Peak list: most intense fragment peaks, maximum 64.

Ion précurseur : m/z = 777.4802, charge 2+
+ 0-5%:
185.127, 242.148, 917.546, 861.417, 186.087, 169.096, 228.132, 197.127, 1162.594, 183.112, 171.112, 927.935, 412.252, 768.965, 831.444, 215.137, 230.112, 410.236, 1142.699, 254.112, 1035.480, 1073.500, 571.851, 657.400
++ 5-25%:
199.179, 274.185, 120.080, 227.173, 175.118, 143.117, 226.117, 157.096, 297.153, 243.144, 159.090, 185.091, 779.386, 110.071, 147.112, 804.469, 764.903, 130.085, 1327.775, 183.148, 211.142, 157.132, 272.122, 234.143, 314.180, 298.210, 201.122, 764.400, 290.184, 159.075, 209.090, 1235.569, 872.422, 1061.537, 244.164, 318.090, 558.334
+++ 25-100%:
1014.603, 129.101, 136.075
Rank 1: LIANKPIFVALAQR - firm, 99%
PTMs: none
Theoretical neutral mass: 1552.9453 Da
Matched intensity: 35%
Bond coverage: 9 of 13
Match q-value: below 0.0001
Protein: Polyadenylate-binding protein (PHATRDRAFT_23959, B7GDQ3)
Organism: Phaeodactylum tricornutum
Residues whose order the peaks leave open: A10-Q13
Interpreted peaks:
- 120.080: imm F
- 175.118: y1+
- 199.179: a2+
- 227.173: b2+
- 298.210: b3+
- 314.180: int(ANK)
- 412.252: b4+
- 558.334: y5+
- 571.851: y10++
- 657.400: y6+
- 768.965: precursor-NH3++
- 804.469: y7+
- 917.546: y8+
- 1014.603: y9+
- 1142.699: y10+
- 1327.775: y12+

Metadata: Species of origin: Phaeodactylum tricornutum. Experimental condition: material: cells. Enzymatic digestion was performed using trypsin. Instrument for these spectra: Q Exactive Plus.